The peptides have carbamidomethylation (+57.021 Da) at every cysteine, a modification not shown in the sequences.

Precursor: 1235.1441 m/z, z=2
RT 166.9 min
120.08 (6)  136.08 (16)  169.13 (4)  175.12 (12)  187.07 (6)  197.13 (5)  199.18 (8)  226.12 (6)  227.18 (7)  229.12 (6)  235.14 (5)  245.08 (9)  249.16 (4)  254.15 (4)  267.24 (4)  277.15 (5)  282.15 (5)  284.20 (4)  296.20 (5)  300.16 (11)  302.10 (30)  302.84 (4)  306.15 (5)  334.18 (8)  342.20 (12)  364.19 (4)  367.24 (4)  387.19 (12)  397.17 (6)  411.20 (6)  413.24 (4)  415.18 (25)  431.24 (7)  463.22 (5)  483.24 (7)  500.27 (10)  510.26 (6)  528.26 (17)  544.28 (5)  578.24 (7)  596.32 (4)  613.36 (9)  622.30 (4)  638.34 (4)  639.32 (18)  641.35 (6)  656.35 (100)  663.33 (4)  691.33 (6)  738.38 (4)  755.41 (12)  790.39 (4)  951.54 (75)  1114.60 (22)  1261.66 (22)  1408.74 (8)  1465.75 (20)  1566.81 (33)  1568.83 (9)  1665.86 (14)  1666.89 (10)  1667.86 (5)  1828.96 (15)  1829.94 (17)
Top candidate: LLDEGIYVTGFFYPVVPQGQAR (high)
Molecular formula: C117H173N27O32 | Monoisotopic mass: 2468.2740 Da | Explained intensity: 82% | Bonds covered: 15 of 21 | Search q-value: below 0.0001 | Protein match: 2-amino-3-ketobutyrate coenzyme A ligase (kbl, B4F133) | Organism: Proteus mirabilis | Observed mass: 2468.274 Da
Identified fragments:
120.08,F immonium
136.08,Y immonium
169.13,internal PV-CO
175.12,y1
187.07,internal EG
197.13,internal PV
199.18,a2
226.12,internal PQ
227.18,b2
229.12,internal LD
245.08,internal DE
249.16,internal IY-CO
277.15,internal IY
282.15,internal EGI-H2O
296.20,internal PVV
300.16,internal EGI
302.10,internal DEG
306.15,internal TGF
334.18,internal GIY
342.20,b3
364.19,internal YVT
411.20,internal PQGQ
415.18,internal LDEG
431.24,y4
463.22,internal EGIY
500.27,a5
510.26,b5-H2O
528.26,b5
613.36,a6
639.32,y6-NH3
641.35,b6
656.35,y6
738.38,y7-NH3
755.41,y7
951.54,y9
1114.60,y10
1261.66,y11
1408.74,y12
1465.75,y13
1566.81,y14
1665.86,y15
1828.96,y16

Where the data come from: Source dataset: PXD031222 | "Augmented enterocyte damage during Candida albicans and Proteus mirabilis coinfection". The study's record names Candida albicans and Proteus mirabilis HI4320. Sample conditions: strain: HI4320; medium: KBM cell culture medium; treatment: none (unconditioned medium); time: 5 h. enzyme=trypsin. MS used: Q Exactive HF.